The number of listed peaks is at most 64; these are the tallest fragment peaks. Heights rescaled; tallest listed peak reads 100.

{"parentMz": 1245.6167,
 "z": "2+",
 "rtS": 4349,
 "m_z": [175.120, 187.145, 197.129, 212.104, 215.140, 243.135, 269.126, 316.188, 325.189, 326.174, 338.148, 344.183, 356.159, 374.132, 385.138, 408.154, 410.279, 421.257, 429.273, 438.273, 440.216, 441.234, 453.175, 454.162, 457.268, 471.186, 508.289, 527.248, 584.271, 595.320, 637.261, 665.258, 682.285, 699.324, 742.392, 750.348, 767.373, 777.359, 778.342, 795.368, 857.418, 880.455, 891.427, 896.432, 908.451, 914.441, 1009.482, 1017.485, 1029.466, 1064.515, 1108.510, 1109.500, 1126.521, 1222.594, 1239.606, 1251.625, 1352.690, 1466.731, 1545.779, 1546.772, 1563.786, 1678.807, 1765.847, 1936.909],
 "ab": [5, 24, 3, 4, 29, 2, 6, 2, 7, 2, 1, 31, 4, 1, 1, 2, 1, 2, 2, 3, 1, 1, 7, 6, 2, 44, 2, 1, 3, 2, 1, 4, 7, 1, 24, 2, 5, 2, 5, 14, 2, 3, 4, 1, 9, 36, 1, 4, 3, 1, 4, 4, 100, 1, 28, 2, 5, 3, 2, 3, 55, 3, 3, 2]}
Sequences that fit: {"TLEIPGNSDPNIIPDGDFSSFVR": 0.99}
Modifications: none
Molecular formula: C110H168N28O38
Cleavages seen: 19 of 22
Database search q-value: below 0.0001
Residues whose order the peaks leave open: T1-L2, G6-N7, F21-V22
Interpreted peaks:
1126.521	y10
1563.786	y14
471.186	int(PGNSD)
914.441	y8
344.183	b3
215.140	b2
1239.606	y11
742.392	y6
187.145	a2
325.189	int(PNI)
269.126	int(PGN)
175.120	y1
1352.690	y12
356.159	int(PGNS)
1017.485	y19++
1109.500	y10-NH3
212.104	int(PN)
1108.510	y10-H2O
1029.466	y9
197.129	b2-H2O
1546.772	y14-NH3
1765.847	y16
1678.807	y15
1466.731	y13
438.273	int(PNII)
243.135	int(LE)
595.320	y5
457.268	b4
326.174	b3-H2O
508.289	y4
1545.779	y14-H2O
429.273	a4
1251.625	b12
421.257	y3
316.188	a3
1936.909	y18
857.418	y7
896.432	y8-H2O
374.132	int(GNSD)
440.216	int(DPNI)
385.138	int(PDGD)

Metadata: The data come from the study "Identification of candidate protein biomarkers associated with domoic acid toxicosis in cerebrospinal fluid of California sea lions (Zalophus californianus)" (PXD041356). Source organism: Zalophus californianus. The sample: material: cerebrospinal fluid; setting: stranded animals in rehabilitation, collected post-mortem. Proteolysis: trypsin. Spectra were acquired on Orbitrap Fusion Lumos.